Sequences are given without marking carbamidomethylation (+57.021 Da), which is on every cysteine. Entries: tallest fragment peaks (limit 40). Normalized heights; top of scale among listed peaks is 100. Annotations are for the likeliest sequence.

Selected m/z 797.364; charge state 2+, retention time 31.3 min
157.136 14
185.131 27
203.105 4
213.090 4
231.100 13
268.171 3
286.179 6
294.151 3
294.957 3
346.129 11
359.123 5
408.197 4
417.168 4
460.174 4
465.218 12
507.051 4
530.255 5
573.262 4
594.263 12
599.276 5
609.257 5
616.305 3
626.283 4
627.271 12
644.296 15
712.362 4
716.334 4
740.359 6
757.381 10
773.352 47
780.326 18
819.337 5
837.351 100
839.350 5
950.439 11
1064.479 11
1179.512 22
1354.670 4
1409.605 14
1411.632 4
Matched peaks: 157.136 (a2), 185.131 (b2), 203.105 (int. TE-CO), 213.090 (int. TE-H2O), 231.100 (int. TE), 268.171 (b3-H2O), 286.179 (b3), 294.151 (y2), 346.129 (int. TED), 359.123 (int. EDN), 408.197 (y3), 417.168 (int. ATED), 460.174 (int. TEDN), 465.218 (y4), 530.255 (b5), 594.263 (y5), 616.305 (a6), 626.283 (b6-H2O), 627.271 (b6-NH3), 644.296 (b6), 716.334 (y7-CH4SO), 740.359 (b7-NH3), 757.381 (b7), 773.352 (y8-CH4SO), 780.326 (y7), 819.337 (y8-H2O), 837.351 (y8), 950.439 (y9), 1064.479 (y10), 1179.512 (y11), 1409.605 (y13)
Assignment: IATEDNIGGEEGNM[+15.9949]K
Chance of being right: 0.99
PTMs: oxidation on M14; Formula: C63H104N18O28S; Calculated mass: 1592.6988 Da; Cleavages seen: 11 of 14; Species: Homo sapiens; Measured neutral mass: 1592.713 Da; Stretches of unproven order: I1-A2, G9-E10, M14-K15

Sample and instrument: Taxon: Homo sapiens. Which fragmentation method? HCD.